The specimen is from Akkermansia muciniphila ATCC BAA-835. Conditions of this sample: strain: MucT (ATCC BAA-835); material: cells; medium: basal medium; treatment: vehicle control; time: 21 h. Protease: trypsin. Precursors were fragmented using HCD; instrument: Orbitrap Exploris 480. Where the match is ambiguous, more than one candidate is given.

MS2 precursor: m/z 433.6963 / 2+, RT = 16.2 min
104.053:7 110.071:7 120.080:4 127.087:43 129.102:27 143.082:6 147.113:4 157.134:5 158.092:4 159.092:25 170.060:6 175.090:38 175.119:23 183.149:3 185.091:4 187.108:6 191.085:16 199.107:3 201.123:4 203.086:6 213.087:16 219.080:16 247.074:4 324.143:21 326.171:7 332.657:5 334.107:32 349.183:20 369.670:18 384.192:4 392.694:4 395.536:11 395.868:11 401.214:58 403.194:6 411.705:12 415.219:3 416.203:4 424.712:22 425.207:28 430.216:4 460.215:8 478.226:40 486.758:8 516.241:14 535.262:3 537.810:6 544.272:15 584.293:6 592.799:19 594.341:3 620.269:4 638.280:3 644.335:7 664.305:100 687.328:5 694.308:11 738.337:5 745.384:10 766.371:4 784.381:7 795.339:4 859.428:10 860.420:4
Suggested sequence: AMWESSR (confidence 0.99)
Theoretical neutral mass: 865.3752 Da
Precursor mass error: +3.2 ppm
Bonds covered: 5 of 6
Protein's organism: Akkermansia muciniphila
Measured neutral mass: 865.378 Da
Peak assignments:
* 104.05 = immonium M
* 158.09 = y1-NH3
* 159.09 = immonium W
* 175.09 = a2
* 175.12 = y1
* 203.09 = b2
* 324.14 = y5-NH3(2+)
* 332.66 = y5(2+)
* 349.18 = y3
* 460.22 = y4-H2O
* 478.23 = y4
* 664.31 = y5
* 795.34 = y6
Another precursor seems to contribute: LPDLNTKDPER (3+), giving b3 326.17, y3 401.21, y4 516.24, y5 644.34, y6 745.38, y7 859.43